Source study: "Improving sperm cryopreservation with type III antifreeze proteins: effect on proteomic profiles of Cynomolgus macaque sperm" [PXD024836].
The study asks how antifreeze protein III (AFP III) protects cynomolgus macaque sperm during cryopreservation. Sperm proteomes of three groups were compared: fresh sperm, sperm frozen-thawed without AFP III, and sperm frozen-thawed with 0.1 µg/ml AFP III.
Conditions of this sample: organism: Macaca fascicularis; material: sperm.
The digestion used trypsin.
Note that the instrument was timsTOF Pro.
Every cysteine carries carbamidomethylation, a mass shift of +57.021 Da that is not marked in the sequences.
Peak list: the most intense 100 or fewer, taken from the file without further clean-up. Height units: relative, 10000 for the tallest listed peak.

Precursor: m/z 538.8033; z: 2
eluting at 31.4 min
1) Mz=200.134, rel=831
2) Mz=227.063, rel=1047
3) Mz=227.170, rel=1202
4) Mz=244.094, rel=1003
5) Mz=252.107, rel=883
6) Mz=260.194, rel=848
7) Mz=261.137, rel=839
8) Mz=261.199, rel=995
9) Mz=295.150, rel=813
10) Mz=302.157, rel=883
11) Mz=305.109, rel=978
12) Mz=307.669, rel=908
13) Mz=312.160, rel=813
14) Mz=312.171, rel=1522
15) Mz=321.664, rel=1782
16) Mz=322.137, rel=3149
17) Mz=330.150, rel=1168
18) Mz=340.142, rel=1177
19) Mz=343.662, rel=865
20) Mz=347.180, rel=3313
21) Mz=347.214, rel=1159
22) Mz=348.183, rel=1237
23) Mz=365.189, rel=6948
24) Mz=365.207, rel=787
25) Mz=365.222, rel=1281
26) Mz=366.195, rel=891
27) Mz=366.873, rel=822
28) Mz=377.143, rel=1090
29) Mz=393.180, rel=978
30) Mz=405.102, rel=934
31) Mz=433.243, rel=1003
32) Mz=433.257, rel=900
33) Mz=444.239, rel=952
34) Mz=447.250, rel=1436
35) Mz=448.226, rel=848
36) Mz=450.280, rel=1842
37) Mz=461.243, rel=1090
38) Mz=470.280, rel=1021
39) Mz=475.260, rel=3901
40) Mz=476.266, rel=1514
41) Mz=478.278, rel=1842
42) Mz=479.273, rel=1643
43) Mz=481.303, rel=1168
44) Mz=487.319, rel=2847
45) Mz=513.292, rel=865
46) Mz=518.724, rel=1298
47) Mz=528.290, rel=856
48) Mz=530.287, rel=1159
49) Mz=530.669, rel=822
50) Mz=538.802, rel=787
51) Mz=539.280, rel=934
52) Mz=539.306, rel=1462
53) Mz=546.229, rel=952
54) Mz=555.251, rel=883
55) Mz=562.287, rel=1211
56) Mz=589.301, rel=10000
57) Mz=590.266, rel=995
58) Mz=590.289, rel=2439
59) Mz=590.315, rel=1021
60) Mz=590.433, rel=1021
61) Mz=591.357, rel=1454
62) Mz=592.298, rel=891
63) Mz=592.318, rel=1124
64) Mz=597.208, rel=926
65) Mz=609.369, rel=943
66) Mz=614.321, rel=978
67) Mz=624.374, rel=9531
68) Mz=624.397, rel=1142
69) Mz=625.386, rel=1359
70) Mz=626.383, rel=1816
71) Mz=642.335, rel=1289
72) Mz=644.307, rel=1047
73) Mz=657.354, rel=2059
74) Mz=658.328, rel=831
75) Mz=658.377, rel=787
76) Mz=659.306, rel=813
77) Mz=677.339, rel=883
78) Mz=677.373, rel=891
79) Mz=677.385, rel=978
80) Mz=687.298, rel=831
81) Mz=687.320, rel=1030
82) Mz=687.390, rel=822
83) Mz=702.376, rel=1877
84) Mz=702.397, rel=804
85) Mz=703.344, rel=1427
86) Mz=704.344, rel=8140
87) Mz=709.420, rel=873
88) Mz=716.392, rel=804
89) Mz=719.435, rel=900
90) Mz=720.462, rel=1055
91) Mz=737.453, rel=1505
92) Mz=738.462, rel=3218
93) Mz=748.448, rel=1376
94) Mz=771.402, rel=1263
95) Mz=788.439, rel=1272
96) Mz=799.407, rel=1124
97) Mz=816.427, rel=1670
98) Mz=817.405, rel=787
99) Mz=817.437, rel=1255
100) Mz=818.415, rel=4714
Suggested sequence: DQ[Ammonia-loss]LIHNLLK (0.70)
Ions assigned: b2 at 227.06 | y2 at 260.19 | a3 at 312.16 | b3-H2O at 322.14 | b3 at 340.14 | b6-H2O²⁺ at 343.66 | internal IHN at 365.19 | internal IHN+i at 366.20 | internal Q[Ammonia-loss]LIH at 475.26 | internal Q[Ammonia-loss]LIH+i at 476.27 | y8²⁺ at 481.30 | y4 at 487.32 | prec-NH3²⁺ at 530.29 | prec²⁺ at 538.80 | b5 at 590.29 | y5 at 624.37 | b6-NH3 at 687.32 | b6 at 704.34 | y6 at 737.45 | b7-H2O at 799.41 | b7 at 817.41